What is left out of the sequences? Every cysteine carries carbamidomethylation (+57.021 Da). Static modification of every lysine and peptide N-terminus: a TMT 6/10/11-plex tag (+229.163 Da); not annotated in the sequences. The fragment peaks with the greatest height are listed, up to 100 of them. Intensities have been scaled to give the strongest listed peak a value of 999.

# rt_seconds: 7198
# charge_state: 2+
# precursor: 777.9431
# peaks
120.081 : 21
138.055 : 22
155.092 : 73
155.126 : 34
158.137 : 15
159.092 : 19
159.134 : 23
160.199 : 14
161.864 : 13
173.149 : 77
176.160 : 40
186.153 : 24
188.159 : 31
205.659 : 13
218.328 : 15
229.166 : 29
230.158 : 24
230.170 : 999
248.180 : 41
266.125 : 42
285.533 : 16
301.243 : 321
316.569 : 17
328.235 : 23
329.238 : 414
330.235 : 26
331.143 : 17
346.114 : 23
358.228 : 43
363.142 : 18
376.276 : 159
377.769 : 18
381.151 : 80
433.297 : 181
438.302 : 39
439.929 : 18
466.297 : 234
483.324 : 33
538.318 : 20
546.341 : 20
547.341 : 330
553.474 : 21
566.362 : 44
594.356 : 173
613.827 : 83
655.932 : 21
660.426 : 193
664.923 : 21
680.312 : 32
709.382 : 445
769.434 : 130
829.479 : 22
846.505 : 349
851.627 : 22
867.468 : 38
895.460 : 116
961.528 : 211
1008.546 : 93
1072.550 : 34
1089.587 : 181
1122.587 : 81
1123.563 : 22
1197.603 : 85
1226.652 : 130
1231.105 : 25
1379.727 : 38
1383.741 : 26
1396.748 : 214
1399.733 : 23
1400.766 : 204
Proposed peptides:
  VHQDWLNGK (prob. 0.99)
Modifications: only the fixed ones | Elemental formula: C65[13C]8H113N17[15N]2O18 | Precursor mass error: -0.2 ppm | Matched intensity: 76% | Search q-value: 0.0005 | Organism: Homo sapiens | Precursor neutral mass: 1553.872 Da | Peptide ends: one end was not made by the enzyme
Fragment ions: whole tag 230.170, b4 709.382, b1 329.238, y5 846.505, y3 547.341, a1 301.243, b2 466.297, y6 961.528, y4 660.426, y2 433.297, y7 1089.587, b3 594.356, y1 376.276, p-NH3++ 769.434, y8 1226.652, b5 895.460, b6 1008.546, y8++ 613.827, b7 1122.587, int. HQD 381.151, a3 566.362, int. HQ 266.125, a2 438.302, a5 867.468, y5-NH3 829.479, W immonium 159.092

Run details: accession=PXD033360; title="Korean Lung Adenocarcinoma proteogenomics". The sample analysed here came from Homo sapiens. Recorded for this sample: material: lung tissue; clinical group: never-smoker lung adenocarcinoma without EGFR or ALK alteration; extract: tryptic peptides, high-pH reversed-phase fraction, global proteome; fraction: 9. Proteolysis: trypsin. These are HCD spectra acquired on Q Exactive.